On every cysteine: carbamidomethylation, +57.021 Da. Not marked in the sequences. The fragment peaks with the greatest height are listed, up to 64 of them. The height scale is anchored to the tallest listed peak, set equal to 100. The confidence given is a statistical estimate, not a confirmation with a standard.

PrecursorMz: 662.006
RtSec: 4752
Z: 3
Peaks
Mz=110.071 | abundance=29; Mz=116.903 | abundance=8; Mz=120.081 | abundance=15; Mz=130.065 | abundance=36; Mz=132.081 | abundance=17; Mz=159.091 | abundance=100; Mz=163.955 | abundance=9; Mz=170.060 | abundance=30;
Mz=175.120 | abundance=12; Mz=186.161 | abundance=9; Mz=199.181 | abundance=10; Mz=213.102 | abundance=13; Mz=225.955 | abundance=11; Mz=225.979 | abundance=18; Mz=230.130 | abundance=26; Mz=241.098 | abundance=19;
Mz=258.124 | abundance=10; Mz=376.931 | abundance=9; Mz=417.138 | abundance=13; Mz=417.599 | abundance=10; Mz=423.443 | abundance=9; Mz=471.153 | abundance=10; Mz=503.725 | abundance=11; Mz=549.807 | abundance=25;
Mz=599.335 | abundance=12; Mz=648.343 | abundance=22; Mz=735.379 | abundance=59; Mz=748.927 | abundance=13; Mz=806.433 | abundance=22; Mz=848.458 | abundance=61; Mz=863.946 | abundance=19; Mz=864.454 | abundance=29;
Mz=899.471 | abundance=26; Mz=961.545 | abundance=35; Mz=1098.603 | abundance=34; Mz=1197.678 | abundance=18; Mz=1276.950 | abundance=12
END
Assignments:
175.120,y1 +R
648.343,y5
735.379,y6 +S
848.458,y7 +I
961.545,y8 +L
1098.603,y9 +H
549.807,y9(2+)
1197.678,y10 +V
599.335,y10(2+)
748.927,y12(2+) +WL
806.433,y13(2+) +D
863.946,y14(2+) +D
899.471,y15(2+) +A
258.124,b2 +WA
230.130,a2
417.138,internal DDW
110.071,imm. H
159.091,imm. W
864.454,y14(2+) iso1
Candidates:
* WADDWLVHLISPNVYR - secure
Backbone bonds with an ion: 11 of 15
Measured neutral mass: 1982.996 Da

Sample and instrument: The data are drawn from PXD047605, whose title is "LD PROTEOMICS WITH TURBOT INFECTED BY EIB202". The sample is from Scophthalmus maximus. The sample: material: liver lipid droplets; time: 48 hours post-injection; treatment: PBS injection (control). Proteolysis: trypsin. Setup: Q Exactive HF, HCD.